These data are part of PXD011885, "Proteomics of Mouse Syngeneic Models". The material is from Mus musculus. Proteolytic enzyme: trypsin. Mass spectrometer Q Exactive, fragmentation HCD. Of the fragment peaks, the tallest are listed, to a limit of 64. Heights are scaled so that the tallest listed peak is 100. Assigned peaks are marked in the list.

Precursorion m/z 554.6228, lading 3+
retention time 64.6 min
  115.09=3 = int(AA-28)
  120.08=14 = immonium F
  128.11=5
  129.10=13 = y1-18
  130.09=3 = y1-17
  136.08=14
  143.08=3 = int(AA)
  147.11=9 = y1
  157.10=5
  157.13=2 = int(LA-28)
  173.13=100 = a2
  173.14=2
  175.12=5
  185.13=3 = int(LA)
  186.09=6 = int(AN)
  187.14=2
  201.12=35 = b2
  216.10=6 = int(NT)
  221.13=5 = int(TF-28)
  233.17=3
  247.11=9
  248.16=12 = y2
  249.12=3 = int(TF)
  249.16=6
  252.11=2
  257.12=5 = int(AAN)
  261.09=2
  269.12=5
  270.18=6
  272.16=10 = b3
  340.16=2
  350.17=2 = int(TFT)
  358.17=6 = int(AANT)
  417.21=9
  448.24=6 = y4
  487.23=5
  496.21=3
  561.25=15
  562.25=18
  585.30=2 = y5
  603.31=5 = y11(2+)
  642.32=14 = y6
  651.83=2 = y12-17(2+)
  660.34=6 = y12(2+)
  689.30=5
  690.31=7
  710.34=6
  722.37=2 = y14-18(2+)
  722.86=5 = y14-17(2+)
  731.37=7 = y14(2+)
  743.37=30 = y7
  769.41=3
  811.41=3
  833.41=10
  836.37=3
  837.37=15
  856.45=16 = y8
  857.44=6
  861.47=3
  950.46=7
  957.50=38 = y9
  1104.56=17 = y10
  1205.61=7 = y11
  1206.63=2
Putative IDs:
1. SLAANTFTITGHAETK: 99%
Mods: none
Elemental formula: C72H116N20O25
Calculated monoisotopic mass: 1660.8420 Da
Error: +2.7 ppm
Backbone bonds with an ion: 13 of 15
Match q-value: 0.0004
Taxon: Mus musculus
Termini: one end was not made by the enzyme